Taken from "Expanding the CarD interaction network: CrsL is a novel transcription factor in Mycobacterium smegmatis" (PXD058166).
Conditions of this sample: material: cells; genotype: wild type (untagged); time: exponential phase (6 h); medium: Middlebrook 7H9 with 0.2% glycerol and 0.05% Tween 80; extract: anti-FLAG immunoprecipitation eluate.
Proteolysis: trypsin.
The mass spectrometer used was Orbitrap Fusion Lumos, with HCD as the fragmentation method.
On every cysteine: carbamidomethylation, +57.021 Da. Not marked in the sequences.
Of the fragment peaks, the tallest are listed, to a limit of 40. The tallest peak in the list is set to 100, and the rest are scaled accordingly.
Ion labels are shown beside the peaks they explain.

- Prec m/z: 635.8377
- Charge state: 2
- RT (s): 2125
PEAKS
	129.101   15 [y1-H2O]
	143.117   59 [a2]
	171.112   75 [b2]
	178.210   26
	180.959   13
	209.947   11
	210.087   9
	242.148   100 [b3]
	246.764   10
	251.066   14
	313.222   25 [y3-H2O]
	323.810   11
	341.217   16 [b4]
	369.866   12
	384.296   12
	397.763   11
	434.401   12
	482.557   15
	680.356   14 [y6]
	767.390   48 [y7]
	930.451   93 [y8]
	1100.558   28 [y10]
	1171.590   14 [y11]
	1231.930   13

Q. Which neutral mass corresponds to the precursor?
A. M = (m/z − 1.00728) × 2 = 1269.661 Da.

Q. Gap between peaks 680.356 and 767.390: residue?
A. The gap is 87.034, which matches serine (S), residue mass 87.032.

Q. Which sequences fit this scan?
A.
  VAAVYSGYEALK: 99%

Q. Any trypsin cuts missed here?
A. Zero.

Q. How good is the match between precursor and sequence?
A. The error is +0.3 ppm, given a calculated m/z of 635.8375.

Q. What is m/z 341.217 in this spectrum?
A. That's b4 at m/z 341.217, in other words the first 4 residues (VAAV), charge 1+.